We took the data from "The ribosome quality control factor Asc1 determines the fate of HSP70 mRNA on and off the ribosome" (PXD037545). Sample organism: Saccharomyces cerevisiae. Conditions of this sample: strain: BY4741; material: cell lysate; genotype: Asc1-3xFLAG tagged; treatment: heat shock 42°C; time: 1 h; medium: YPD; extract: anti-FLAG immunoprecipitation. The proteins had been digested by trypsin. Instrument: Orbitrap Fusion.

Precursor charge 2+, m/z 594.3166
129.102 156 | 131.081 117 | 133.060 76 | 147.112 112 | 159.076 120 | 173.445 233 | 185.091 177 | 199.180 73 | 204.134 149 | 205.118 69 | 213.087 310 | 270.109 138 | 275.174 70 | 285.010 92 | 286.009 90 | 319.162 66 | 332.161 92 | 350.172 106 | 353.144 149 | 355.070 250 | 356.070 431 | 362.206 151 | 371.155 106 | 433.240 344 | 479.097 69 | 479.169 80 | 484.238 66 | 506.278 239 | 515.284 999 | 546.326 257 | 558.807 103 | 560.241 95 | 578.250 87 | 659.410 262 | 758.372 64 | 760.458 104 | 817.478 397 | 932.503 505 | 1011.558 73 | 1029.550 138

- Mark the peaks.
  {"147.112": "y1", "204.134": "y2", "275.174": "y3", "362.206": "y4", "433.240": "y5", "546.326": "y6", "659.410": "y7", "760.458": "y8", "817.478": "y9", "932.503": "y10", "1029.550": "y11", "515.284": "y11^2+", "558.807": "y12^2+", "159.076": "b2", "371.155": "b4", "129.102": "y1-H2O", "1011.558": "y11-H2O", "506.278": "y11-H2O^2+", "353.144": "b4-H2O", "131.081": "a2", "185.091": "internal-SP", "213.087": "internal-PD", "270.109": "internal-PDG", "484.238": "internal-PDGTL"}

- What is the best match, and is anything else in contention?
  {"ASPDGTLIASAGK": 0.99}

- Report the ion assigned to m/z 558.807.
  The m/z 558.807 peak is y12^2+, meaning the last 12 residues (SPDGTLIASAGK), charge 2+.

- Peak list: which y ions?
  y1, y2, y3, y4, y5, y6, y7, y8, y9, y10, y11 and y12.